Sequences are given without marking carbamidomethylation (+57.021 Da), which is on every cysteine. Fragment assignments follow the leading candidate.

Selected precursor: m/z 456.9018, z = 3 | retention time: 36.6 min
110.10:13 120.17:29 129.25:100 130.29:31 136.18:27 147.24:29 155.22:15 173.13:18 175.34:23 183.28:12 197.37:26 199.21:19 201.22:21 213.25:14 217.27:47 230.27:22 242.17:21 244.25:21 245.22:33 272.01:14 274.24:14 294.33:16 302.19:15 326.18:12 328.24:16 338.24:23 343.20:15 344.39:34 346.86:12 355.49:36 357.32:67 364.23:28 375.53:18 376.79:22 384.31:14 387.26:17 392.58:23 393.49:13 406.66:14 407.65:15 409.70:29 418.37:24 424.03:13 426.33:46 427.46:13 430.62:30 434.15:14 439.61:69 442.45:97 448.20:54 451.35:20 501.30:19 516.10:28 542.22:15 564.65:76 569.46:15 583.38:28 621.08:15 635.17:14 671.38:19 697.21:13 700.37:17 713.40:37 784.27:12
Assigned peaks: y1 +R 175.34, y4 +GPP 426.33, y11^2+ 564.65, y12^2+ +L 621.08, b2 +QL 242.17, y7^2+ or b7^2+ 357.32, y7 or b7 713.40, y4 isotope 427.46
Call: QLMGLLGDDGPPR
Match confidence: 50%
Runners-up: KLPFPDETHER [25%]
More than one sequence is compatible with the scan.
Precursor neutral mass: 1367.684 Da

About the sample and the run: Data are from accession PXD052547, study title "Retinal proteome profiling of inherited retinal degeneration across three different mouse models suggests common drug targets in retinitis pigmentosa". The sample was sourced from Mus musculus. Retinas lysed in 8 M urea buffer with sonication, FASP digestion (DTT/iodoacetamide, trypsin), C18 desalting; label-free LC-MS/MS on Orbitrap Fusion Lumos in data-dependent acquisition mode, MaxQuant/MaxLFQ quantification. Experimental condition: material: retina; genotype: RhoP23H/WT heterozygous; health: retinitis pigmentosa model (autosomal dominant). Proteolytic enzyme: trypsin. The peptide ions were fragmented by HCD; the mass spectrometer was Orbitrap Fusion Lumos. Fragment m/z values are accurate only to about 0.5.